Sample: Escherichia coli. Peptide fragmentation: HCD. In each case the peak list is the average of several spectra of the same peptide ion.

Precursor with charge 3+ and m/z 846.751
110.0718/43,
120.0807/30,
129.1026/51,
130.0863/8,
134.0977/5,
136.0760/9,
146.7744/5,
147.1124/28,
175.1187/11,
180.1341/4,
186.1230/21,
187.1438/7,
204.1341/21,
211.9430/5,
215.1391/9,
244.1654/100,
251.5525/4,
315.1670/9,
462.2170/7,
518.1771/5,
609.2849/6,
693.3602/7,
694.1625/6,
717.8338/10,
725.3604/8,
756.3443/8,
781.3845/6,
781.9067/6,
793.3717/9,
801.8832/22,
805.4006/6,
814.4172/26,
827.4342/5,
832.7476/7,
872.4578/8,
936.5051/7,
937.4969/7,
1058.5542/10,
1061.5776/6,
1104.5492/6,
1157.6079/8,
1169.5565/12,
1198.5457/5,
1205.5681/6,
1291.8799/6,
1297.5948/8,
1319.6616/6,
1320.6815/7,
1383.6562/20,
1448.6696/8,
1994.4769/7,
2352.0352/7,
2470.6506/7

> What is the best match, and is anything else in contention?
1. GKEQHVT(+43.01)IPAHQVNAEFFEEGK - very high, 99%

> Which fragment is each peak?
* 147.1124 = y1
* 204.1341 = y2
* 462.2170 = y4
* 609.2849 = y5
* 756.3443 = y6
* 1169.5565 = y10
* 1297.5948 = y11
* 717.8338 = y12(2+)
* 801.8832 = y14(2+)
* 186.1230 = b2
* 315.1670 = b3
* 936.5051 = b8
* 1104.5492 = b10
* 827.4342 = b15(2+)
* 129.1026 = y1-18
* 130.0863 = y1-17
* 793.3717 = y14-17(2+)
* 805.4006 = b7-18
* 110.0718 = imm. H
* 120.0807 = imm. F
* 937.4969 = b8 M+1